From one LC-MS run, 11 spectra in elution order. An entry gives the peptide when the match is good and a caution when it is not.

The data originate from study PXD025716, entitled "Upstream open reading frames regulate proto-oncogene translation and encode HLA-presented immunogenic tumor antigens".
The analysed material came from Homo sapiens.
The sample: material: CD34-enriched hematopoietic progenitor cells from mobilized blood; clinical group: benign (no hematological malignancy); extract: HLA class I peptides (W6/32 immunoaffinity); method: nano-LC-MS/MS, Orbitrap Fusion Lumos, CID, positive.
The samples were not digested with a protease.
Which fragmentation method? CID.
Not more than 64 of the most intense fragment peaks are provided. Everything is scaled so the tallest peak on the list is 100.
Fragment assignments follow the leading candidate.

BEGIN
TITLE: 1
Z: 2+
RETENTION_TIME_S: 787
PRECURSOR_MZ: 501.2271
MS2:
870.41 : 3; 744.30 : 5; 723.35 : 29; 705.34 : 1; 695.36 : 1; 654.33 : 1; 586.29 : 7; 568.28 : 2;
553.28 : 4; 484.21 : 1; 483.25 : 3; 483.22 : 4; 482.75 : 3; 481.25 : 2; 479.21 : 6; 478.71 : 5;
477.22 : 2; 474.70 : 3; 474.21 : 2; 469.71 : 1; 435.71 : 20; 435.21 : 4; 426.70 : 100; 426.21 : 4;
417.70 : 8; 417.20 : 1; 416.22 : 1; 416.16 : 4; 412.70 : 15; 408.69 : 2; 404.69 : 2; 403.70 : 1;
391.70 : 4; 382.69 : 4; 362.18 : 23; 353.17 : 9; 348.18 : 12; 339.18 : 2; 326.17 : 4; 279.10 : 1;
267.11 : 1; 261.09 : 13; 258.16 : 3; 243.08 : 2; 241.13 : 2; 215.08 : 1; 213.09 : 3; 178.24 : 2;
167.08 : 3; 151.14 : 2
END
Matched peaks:
279.10 y2 +EM
416.16 y3 +H
744.30 y7
258.16 b2 +TR
586.29 b6
723.35 b7 +H
362.18 b7++
426.70 b8++ +E
261.09 y2-H2O
241.13 b2-NH3
481.25 b5-H2O
568.28 b6-H2O
705.34 b7-H2O
353.17 b7-H2O++
417.70 b8-H2O++
695.36 a7
267.11 int. HE
Best match: TRGPSSHEM (99%)

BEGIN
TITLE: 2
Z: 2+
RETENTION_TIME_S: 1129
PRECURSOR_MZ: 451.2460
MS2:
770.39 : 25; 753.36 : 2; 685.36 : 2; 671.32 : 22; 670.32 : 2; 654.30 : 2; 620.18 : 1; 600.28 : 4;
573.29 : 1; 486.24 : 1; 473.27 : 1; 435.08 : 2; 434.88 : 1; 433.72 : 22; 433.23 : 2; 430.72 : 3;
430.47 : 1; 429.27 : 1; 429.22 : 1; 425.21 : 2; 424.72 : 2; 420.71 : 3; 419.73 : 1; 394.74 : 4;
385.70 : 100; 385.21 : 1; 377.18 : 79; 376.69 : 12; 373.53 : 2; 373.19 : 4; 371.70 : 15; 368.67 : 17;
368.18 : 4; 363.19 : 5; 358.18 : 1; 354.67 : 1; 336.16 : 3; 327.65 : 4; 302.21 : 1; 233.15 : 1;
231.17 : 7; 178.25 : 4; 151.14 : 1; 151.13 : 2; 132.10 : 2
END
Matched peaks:
132.10 y1 +L
231.17 y2 +V
302.21 y3 +A
473.27 y5 +GN
358.18 b3 +SRN
429.22 b4 +A
486.24 b5 +G
600.28 b6 +N
671.32 b7 +A
336.16 b7++
770.39 b8 +V
385.70 b8++
654.30 b7-NH3
327.65 b7-NH3++
753.36 b8-NH3
376.69 b8-H2O++
377.18 b8-NH3++
Best match: SRNAGNAVL (99%)

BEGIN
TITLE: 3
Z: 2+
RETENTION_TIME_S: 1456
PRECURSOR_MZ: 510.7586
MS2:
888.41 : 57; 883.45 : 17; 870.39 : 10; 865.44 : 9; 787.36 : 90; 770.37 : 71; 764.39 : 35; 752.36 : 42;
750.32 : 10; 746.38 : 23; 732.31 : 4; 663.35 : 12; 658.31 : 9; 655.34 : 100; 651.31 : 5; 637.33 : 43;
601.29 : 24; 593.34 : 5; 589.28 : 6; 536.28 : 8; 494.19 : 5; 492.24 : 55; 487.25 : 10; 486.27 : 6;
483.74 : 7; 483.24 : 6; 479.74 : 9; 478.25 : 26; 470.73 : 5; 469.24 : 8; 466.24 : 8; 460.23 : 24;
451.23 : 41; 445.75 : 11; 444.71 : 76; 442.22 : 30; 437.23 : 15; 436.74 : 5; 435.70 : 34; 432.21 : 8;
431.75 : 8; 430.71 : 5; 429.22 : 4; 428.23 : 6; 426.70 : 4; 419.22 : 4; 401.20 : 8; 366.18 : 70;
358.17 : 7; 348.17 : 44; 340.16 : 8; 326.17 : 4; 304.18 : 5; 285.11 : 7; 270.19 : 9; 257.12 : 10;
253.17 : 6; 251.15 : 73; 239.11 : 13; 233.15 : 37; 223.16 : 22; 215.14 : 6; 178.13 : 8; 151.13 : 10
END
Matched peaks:
257.12 y2 +HT
358.17 y3 +T
655.34 y6 +PSL
770.37 y7 +D
883.45 y8 +L
442.22 y8++
251.15 b2 +HL
366.18 b3 +D
663.35 b6 +PSL
764.39 b7 +T
451.23 b8++ +H
239.11 y2-H2O
340.16 y3-H2O
637.33 y6-H2O
752.36 y7-H2O
865.44 y8-H2O
348.17 b3-H2O
746.38 b7-H2O
223.16 a2
215.14 int. LT
326.17 int. LDP
536.28 int. PSLTH
Best match: HLDPSLTHT (99%)
Looks chimeric with: IRSEDGETL [z=2] - y2 233.15, b2 270.19, b4 486.27, b5 601.29, b6 658.31, y7 750.32, b7 787.36, b8 888.41

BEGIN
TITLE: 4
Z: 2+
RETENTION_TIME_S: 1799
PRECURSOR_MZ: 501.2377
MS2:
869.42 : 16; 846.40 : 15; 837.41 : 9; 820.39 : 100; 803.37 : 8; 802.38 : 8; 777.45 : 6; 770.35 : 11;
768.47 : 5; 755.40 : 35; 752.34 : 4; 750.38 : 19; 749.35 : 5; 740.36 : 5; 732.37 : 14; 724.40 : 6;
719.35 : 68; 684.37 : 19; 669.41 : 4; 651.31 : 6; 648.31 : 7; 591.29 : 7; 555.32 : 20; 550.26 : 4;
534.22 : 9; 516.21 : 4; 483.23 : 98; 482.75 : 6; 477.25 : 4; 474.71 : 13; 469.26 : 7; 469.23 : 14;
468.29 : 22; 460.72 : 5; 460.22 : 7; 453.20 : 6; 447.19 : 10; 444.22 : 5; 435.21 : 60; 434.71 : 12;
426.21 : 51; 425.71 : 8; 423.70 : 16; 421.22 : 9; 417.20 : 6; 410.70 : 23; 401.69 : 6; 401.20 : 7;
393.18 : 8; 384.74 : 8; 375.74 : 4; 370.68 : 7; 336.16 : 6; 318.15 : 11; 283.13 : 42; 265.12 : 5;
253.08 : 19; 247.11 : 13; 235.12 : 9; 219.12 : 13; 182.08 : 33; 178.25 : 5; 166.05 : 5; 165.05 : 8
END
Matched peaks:
182.08 y1 +Y
283.13 y2 +T
235.12 b2 +HP
477.25 b4 +EL
591.29 b5 +N
648.31 b6 +G
719.35 b7 +A
820.39 b8 +T
410.70 b8++
265.12 y2-H2O
336.16 y3-H2O
393.18 y4-H2O
749.35 y7-H2O
846.40 y8-H2O
802.38 b8-H2O
803.37 b8-NH3
401.69 b8-H2O++
Best match: HPELNGATY (99%)
Looks chimeric with: DPHTVTVSM[Oxidation] [z=2] - y1 166.05, y2 253.08, y4 453.20, b5 550.26, b6 651.31, b7 750.38, b8 837.41

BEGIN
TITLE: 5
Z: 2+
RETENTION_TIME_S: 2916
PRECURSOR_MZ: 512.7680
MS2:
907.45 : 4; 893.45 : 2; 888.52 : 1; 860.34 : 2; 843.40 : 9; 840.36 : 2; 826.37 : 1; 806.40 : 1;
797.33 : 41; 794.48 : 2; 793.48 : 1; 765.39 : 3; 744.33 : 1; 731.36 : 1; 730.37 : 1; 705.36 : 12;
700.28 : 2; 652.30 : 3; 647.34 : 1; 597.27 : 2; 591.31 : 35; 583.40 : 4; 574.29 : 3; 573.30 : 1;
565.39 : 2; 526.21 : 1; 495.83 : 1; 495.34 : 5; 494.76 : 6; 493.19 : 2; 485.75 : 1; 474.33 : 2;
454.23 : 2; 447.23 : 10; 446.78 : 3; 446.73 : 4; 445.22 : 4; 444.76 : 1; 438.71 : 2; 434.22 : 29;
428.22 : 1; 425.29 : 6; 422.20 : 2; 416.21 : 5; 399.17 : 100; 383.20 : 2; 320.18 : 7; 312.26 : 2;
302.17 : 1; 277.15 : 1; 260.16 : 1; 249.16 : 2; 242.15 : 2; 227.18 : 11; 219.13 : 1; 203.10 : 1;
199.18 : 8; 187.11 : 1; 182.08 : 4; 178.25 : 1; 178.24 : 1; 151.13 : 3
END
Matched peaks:
219.13 y2 +TV
320.18 y3 +T
434.22 y4 +N
647.34 y6 +NV
277.15 b2 +YL
591.31 b5 +TNV
705.36 b6 +N
806.40 b7 +T
907.45 b8 +T
302.17 y3-H2O
416.21 y4-H2O
730.37 y7-H2O
731.36 y7-NH3
573.30 b5-H2O
574.29 b5-NH3
249.16 a2
Best match: YLTNVNTTV (99%)

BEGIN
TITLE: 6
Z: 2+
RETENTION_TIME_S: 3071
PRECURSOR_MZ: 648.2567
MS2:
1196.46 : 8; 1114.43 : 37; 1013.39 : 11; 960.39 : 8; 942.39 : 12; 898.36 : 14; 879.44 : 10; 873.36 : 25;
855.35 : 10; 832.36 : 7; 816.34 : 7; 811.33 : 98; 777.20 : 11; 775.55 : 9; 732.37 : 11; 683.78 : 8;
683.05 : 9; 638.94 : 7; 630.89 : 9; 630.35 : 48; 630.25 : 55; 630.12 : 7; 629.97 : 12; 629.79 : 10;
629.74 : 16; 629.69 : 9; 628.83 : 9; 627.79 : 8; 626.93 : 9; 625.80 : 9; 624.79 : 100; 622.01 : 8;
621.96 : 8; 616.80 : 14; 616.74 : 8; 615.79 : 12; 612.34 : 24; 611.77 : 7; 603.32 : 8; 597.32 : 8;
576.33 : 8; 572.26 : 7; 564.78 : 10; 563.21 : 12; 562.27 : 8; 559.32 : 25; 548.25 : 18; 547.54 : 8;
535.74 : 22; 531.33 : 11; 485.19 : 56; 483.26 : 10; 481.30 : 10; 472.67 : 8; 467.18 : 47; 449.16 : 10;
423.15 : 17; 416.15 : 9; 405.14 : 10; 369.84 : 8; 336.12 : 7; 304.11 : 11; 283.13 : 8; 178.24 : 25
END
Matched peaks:
283.13 y2 +TY
485.19 y4 +SD
816.34 y7 +PAY
873.36 y8 +G
960.39 y9 +S
336.12 b3 +DGY
423.15 b4 +S
811.33 b8
898.36 b9 +S
1013.39 b10 +D
1114.43 b11 +T
467.18 y4-H2O
855.35 y8-H2O
942.39 y9-H2O
405.14 b4-H2O
630.25 b7-H2O
304.11 int. SDT
Best match: DGYSGPAYSDTY (99%)

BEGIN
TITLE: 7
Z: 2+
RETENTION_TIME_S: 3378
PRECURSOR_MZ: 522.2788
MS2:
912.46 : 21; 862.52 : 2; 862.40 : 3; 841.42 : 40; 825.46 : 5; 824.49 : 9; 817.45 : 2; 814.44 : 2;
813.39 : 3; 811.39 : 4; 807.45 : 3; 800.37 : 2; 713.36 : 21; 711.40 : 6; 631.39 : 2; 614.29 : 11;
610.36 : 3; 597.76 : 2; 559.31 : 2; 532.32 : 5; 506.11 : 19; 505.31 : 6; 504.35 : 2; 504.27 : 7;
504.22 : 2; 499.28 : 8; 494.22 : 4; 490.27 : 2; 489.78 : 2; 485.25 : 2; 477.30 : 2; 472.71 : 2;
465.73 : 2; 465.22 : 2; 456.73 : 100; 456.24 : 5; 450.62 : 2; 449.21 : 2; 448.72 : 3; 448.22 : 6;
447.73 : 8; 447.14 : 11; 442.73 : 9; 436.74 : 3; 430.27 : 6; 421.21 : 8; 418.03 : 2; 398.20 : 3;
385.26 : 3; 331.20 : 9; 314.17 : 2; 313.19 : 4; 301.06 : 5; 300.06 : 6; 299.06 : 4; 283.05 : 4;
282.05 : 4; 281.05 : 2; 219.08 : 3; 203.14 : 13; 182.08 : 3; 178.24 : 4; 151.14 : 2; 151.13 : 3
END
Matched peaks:
203.14 y2 +AL
331.20 y3 +Q
430.27 y4 +V
559.31 y5 +E
485.25 b4
614.29 b5 +E
713.36 b6 +V
841.42 b7 +Q
421.21 b7++
912.46 b8 +A
456.73 b8++
313.19 y3-H2O
314.17 y3-NH3
447.73 b8-H2O++
448.22 b8-NH3++
Best match: SHIFEVQAL (99%)

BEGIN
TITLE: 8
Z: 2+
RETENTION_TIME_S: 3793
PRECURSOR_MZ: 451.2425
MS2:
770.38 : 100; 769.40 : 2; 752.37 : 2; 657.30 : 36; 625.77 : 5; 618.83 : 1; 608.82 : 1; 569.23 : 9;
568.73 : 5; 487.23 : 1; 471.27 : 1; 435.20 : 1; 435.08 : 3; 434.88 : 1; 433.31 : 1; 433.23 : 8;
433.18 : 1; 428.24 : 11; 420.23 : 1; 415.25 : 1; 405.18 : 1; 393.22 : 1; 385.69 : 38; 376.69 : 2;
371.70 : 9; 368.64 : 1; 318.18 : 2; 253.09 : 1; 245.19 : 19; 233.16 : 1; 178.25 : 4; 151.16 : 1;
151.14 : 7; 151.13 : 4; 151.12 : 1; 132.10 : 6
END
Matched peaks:
132.10 y1 +L
245.19 y2 +I
253.09 b2 +DH
657.30 b6
770.38 b7 +I
385.69 b7++
435.20 b4-H2O
752.37 b7-H2O
376.69 b7-H2O++
318.18 int. GFI
Best match: DHTVGFIL (90%)

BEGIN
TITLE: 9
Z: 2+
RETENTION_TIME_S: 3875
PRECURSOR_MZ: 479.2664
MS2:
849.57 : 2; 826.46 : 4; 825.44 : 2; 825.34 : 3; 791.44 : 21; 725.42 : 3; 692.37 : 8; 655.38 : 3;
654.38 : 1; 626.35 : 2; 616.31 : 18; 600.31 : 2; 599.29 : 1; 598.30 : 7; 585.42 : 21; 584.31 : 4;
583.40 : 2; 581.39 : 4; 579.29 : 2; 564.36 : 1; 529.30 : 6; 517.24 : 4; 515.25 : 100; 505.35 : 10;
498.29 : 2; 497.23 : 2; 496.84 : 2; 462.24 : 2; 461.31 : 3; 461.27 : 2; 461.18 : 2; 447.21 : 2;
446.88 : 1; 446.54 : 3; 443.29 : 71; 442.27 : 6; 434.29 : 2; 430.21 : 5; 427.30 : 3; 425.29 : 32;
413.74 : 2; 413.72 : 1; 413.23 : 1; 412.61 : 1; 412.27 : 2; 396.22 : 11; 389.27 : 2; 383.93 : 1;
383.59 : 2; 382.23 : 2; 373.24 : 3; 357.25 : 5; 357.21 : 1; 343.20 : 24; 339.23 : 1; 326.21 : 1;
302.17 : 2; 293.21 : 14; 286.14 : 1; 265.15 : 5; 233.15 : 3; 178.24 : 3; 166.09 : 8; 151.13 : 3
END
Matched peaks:
233.15 y2 +TL
443.29 y4 +PL
515.25 b5
497.23 b5-H2O
286.14 int. DAV
Best match: TQDAVPLTL (30%); another sequence or form (70%)

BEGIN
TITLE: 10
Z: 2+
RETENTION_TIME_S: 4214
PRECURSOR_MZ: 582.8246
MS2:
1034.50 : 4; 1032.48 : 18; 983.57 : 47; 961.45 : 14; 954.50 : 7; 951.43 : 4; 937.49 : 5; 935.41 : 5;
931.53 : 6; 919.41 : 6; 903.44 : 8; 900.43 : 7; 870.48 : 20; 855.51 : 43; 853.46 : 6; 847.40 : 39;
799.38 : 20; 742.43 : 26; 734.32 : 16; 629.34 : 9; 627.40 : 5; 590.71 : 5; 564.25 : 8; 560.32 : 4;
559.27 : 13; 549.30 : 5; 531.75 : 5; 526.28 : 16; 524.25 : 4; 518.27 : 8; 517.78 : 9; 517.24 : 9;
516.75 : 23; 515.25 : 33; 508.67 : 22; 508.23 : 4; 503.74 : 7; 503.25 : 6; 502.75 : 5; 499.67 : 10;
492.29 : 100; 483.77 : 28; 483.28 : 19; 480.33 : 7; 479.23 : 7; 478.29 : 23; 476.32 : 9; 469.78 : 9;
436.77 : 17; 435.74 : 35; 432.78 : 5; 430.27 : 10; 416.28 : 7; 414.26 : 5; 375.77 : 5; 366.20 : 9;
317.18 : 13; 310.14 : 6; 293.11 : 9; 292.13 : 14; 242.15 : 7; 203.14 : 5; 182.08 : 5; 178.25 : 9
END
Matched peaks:
182.08 y1 +Y
310.14 y2 +Q
954.50 y7
526.28 y8++ +P
480.33 b4
627.40 b5 +F
742.43 b6 +D
855.51 b7 +L
983.57 b8 +Q
492.29 b8++
292.13 y2-H2O
293.11 y2-NH3
483.28 b8-H2O++
483.77 b8-NH3++
629.34 int. PLRFD
Best match: LPLRFDLQY (99%)

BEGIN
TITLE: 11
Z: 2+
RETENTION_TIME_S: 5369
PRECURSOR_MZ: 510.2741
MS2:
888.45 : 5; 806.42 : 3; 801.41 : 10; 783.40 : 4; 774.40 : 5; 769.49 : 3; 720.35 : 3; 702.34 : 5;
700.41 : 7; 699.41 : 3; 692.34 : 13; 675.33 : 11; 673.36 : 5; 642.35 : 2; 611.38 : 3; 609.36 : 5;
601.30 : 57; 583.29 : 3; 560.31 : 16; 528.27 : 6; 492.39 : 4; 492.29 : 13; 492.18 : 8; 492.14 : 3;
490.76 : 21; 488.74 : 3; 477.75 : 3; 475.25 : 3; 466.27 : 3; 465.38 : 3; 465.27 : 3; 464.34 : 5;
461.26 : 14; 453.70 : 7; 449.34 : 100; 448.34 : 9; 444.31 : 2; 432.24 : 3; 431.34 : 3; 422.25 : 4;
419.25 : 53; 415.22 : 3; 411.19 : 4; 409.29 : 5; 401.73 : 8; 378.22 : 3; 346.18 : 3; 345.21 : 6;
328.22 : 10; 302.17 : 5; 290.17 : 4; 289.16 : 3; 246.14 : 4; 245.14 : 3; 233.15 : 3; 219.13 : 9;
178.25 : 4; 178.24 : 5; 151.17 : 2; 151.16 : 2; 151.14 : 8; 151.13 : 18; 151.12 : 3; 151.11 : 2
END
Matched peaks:
219.13 y2 +SL
419.25 y4 +TV
720.35 y6 +DW
415.22 b4
601.30 b5 +W
702.34 b6 +T
801.41 b7 +V
888.45 b8 +S
583.29 b5-H2O
783.40 b7-H2O
Best match: SLVDWTVSL (99%)